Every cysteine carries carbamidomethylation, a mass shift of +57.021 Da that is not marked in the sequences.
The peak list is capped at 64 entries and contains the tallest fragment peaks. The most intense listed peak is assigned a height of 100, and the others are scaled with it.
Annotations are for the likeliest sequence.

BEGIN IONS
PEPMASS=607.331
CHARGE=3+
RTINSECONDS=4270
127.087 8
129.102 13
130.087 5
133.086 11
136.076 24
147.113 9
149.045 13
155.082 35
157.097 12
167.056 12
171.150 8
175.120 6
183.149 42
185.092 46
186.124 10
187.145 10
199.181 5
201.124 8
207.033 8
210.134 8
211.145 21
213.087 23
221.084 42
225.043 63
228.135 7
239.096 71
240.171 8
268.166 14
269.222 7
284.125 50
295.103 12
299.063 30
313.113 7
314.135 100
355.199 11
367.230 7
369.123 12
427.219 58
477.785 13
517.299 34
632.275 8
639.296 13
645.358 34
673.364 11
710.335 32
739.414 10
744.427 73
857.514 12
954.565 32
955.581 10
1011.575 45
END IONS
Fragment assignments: b3 = 314.14, y6 = 744.43, b4 = 427.22, internal-PDA = 284.13, b2 = 185.09, internal-LP-CO = 183.15, internal-GP = 155.08, y5 = 645.36, y4 = 517.30, b7 = 710.34, y8 = 954.57, internal-PD = 213.09, internal-LP = 211.15, internal-GPI = 268.17, y8++ = 477.79, y1-H2O = 129.10, b6 = 639.30, a2 = 157.10, y7 = 857.51, y1 = 147.11, internal-GP-CO = 127.09, internal-VQ = 228.14, y1-NH3 = 130.09
Shortlist:
1. (+26)-SAELPDAVGPIVQLQEK | high, 90%
PTMs: an acetaldehyde adduct on the N-terminus
Theoretical neutral mass: 1818.9727 Da
Bonds covered: 11 of 16
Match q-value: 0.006
From protein: KH domain-containing RNA-binding protein QKI (QKI, Q96PU8)
Protein positions: 69-85
Protein's organism: Homo sapiens
Precursor neutral mass: 1818.971 Da

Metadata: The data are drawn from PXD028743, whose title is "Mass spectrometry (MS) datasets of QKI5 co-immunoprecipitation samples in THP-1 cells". The material is from Homo sapiens. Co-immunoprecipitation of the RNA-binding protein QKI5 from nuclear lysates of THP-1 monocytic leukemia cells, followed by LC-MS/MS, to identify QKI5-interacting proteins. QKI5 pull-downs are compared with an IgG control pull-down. Sample details: strain: THP-1; material: nuclear lysate; treatment: anti-QKI5 immunoprecipitation. The proteins underwent trypsin digestion. The spectra come from Q Exactive, and fragmentation was by HCD.